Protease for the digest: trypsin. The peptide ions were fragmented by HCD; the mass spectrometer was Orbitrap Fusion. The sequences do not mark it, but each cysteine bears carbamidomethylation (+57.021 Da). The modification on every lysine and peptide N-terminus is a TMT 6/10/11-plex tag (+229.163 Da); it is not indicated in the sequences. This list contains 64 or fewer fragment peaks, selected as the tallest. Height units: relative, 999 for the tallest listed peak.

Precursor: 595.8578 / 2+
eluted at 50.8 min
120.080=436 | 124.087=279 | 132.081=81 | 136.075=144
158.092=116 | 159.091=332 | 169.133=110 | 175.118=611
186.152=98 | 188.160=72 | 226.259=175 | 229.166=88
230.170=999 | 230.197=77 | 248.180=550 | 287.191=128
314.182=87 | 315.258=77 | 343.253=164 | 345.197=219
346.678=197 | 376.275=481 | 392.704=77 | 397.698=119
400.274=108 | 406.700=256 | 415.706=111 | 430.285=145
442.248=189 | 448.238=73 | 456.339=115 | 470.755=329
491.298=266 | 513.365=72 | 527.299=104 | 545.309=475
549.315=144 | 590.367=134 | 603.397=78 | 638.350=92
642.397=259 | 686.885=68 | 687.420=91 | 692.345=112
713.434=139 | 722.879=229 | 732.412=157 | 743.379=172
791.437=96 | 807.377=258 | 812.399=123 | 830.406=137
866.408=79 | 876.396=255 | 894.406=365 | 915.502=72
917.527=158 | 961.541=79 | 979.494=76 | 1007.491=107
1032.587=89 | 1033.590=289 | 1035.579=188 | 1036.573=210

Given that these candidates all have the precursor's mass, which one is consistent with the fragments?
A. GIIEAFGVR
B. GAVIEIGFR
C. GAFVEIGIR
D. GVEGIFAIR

Final answer: A, GIIEAFGVR. Match counts for b and y ions: 9 for A, 2 for B, 2 for C and 2 for D.

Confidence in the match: confident, 99%
Fragment assignments:
y1 +R	175.118
y5	549.315
y7 +IE	791.437
b1 +G	287.191
b2 +I	400.274
b3 +I	513.365
b4 +E	642.397
b5 +A	713.434
b7 +FG	917.527
y1-NH3	158.092
y3-NH3	314.182
imm(F)	120.080
whole tag	230.170